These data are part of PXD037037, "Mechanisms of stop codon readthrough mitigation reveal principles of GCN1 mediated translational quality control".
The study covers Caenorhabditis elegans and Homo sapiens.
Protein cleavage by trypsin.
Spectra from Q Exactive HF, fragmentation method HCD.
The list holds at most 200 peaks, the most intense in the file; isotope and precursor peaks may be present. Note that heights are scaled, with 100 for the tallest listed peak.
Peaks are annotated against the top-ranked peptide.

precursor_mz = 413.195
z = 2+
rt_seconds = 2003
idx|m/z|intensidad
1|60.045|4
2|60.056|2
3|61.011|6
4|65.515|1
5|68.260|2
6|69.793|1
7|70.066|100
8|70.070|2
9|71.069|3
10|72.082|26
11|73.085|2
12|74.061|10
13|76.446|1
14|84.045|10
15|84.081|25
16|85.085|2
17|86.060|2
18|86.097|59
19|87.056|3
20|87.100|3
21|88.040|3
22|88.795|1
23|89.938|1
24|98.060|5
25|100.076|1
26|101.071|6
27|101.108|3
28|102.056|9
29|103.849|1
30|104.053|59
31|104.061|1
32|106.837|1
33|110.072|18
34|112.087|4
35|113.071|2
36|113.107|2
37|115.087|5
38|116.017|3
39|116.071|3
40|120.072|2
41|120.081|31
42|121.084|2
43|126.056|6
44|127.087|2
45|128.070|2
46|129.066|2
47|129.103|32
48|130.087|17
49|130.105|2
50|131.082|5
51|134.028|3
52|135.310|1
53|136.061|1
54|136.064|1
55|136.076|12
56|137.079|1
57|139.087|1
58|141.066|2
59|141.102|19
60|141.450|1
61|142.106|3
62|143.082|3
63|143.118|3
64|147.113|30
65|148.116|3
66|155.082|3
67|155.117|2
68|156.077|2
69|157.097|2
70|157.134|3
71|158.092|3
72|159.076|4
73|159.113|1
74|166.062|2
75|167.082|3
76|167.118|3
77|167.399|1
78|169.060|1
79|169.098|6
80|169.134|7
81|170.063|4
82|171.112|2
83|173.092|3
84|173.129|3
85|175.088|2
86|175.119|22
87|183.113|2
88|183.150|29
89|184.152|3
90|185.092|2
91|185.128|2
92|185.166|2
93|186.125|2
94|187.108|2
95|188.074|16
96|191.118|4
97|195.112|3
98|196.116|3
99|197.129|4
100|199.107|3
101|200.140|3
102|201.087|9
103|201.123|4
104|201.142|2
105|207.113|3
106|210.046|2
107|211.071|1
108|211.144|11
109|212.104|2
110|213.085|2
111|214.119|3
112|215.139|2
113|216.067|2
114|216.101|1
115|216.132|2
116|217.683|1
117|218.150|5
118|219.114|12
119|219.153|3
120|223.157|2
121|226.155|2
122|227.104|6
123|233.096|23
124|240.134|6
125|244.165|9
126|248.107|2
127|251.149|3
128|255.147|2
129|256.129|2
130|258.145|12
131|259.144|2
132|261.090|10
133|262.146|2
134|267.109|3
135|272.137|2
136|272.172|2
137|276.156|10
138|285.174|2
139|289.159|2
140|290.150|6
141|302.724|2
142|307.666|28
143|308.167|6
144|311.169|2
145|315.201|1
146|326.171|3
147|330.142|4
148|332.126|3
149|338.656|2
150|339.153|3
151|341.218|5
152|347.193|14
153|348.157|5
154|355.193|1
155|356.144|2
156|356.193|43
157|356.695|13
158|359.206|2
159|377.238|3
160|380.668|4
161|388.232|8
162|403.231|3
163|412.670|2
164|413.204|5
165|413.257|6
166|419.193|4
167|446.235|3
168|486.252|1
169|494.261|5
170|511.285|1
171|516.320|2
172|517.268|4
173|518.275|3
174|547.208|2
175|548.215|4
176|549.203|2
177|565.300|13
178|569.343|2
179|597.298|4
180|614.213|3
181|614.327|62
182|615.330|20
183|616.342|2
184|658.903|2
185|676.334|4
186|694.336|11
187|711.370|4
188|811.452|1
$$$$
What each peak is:
* 147.113 = y1 +K
* 276.156 = y2 +E
* 347.193 = y3 +A
* 494.261 = y4 +F
* 565.300 = y5 +A
* 694.336 = y6 +E
* 261.090 = b2 +ME
* 332.126 = b3 +A
* 129.103 = y1-H2O
* 130.087 = y1-NH3
* 258.145 = y2-H2O
* 676.334 = y6-H2O
* 233.096 = a2
* 290.150 = internal-AFA
* 330.142 = internal-EAF-H2O
* 348.157 = internal-EAF
* 419.193 = internal-EAFA
* 84.045 = imm. E-H2O
* 84.081 = imm. K-NH3
* 101.108 = imm. K
* 102.056 = imm. E
* 104.053 = imm. M
* 120.081 = imm. F
* 85.085 = imm. K-NH3 M+1
* 121.084 = imm. F M+1
* 130.105 = y1-H2O M+1
* 148.116 = y1 M+1
Proposed sequence: MEAFAEK
Probability: 99%
Lower-ranked matches: none found
Monoisotopic mass: 824.3738 Da
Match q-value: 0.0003
Neutral mass: 824.375 Da
Order not fixed by the main ion series: none